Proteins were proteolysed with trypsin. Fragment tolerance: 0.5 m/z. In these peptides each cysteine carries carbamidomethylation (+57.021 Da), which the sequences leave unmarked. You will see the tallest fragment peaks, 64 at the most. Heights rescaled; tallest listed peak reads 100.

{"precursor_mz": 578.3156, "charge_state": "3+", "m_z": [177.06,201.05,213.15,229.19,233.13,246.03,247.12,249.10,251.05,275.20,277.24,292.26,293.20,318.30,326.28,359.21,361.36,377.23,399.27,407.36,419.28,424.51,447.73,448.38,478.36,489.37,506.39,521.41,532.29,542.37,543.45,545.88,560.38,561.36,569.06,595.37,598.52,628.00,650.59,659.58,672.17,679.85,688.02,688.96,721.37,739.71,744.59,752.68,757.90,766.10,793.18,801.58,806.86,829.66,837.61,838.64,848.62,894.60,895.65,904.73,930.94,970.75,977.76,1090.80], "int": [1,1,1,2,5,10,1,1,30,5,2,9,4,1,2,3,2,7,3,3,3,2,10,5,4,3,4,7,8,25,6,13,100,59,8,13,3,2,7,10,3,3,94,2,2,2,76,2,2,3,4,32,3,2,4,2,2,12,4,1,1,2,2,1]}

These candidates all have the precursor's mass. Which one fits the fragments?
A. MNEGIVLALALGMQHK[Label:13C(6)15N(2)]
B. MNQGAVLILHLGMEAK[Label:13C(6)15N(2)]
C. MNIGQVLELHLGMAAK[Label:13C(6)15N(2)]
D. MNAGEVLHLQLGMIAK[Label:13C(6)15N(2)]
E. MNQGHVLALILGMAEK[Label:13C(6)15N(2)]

MNIGQVLELHLGMAAK[Label:13C(6)15N(2)], option C. Matches among the b and y ions: 7 for A, 6 for B, 14 for C, 3 for D and 5 for E.

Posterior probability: 99%
Peak labels: 598.52 is y6, 489.37 is y9^2, 545.88 is y10^2, 595.37 is y11^2, 659.58 is y12^2, 688.02 is y13^2, 744.59 is y14^2, 801.58 is y15^2, 246.03 is b2, 359.21 is b3, 399.27 is b4-NH3